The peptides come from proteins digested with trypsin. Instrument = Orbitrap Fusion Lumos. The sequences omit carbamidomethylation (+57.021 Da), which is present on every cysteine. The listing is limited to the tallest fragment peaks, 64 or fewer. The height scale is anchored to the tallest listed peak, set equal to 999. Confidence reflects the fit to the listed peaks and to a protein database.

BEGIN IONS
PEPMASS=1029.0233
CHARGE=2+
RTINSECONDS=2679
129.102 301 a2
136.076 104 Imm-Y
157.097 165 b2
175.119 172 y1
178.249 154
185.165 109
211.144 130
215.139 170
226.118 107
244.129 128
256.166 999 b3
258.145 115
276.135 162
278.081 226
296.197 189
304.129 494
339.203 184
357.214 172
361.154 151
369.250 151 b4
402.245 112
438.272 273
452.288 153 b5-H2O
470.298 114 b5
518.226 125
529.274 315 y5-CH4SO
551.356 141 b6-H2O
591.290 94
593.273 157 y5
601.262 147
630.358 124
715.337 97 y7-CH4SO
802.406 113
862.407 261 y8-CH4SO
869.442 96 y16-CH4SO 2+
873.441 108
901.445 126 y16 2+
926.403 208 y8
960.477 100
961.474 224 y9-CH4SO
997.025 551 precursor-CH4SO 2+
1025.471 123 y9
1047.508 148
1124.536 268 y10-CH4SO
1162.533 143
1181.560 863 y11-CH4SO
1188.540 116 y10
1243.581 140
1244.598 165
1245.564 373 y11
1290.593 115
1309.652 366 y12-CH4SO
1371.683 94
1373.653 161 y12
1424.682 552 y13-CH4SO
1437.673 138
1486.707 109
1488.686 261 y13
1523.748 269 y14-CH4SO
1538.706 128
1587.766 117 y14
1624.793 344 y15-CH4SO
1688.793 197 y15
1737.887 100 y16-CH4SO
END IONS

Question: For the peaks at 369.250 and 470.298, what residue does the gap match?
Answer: Delta = 101.048; match: threonine (T) (residue mass 101.048).

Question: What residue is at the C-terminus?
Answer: Arginine, symbol R.

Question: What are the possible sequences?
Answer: GVVITVDKGYVFADAEAM[Oxidation]R
Certainty: 0.99

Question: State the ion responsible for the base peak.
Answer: For m/z 256.166, the assignment is b3: the first 3 residues (GVV), charge 1+.

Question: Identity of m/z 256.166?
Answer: m/z 256.166, ion b3, the first 3 residues (GVV), charge 1+.

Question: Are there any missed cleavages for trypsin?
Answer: The count is 1, after K8.

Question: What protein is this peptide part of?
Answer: Sec translocon accessory complex subunit YajC (yajC, A0A1P8JK14), residues 87 to 105.